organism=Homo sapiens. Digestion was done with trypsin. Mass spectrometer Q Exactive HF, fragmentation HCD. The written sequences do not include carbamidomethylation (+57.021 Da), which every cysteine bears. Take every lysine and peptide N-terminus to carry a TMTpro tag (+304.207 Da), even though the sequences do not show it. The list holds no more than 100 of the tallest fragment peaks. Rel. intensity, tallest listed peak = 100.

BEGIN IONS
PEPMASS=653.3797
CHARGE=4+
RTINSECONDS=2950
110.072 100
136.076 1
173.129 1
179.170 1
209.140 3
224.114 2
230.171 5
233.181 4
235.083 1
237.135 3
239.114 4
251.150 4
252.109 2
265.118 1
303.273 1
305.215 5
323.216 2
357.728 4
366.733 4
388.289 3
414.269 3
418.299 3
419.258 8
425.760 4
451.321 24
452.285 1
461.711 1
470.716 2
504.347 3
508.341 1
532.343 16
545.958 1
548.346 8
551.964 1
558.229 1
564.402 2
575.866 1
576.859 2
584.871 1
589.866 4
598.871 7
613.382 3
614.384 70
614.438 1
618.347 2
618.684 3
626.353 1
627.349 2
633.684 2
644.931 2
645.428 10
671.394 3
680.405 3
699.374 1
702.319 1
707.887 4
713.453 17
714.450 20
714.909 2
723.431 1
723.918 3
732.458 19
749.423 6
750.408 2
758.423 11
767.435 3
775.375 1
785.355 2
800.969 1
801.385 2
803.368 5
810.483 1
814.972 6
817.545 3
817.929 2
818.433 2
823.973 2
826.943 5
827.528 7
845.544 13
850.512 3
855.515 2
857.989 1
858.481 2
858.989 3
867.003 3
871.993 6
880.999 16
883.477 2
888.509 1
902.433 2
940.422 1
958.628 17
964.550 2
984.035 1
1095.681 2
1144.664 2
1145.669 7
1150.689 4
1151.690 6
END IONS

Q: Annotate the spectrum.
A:
451.321: y1
614.384: y2
713.453: y3
850.512: y4
425.760: y4 2+
964.550: y5
626.353: y8 2+
707.887: y9 2+
826.943: y11 2+
883.477: y12 2+
419.258: b1
532.343: b2
645.428: b3
732.458: b4
845.544: b5
958.628: b6
1095.681: b7
548.346: b7 2+
598.871: b8 2+
680.405: b9 2+
723.918: b10 2+
767.435: b11 2+
823.973: b12 2+
880.999: b13 2+
699.374: y9-NH3 2+
817.929: y11-H2O 2+
818.433: y11-NH3 2+
714.450: b4-H2O
827.528: b5-H2O
589.866: b8-H2O 2+
671.394: b9-H2O 2+
714.909: b10-H2O 2+
814.972: b12-H2O 2+
871.993: b13-H2O 2+
504.347: a2
817.545: a5
209.140: internal HV-CO
224.114: internal NH-CO
237.135: internal HV
239.114: internal HT
251.150: internal LH
252.109: internal NH
265.118: internal TY
110.072: immonium H
136.076: immonium Y
305.215: tag ion

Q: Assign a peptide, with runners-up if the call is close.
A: {"NILSILHTYSSLNHVYK": 0.99}

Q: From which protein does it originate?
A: FAST kinase domain-containing protein 2, mitochondrial (FASTKD2, Q9NYY8), residues 455 to 471.

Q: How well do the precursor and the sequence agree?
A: Taking 653.3779 as the calculated m/z, the error equals +2.7 ppm.

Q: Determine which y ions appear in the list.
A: y1, y2, y3, y4, y5, y8, y9, y11 and y12.

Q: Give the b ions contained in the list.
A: b1, b2, b3, b4, b5, b6, b7, b8, b9, b10, b11, b12 and b13.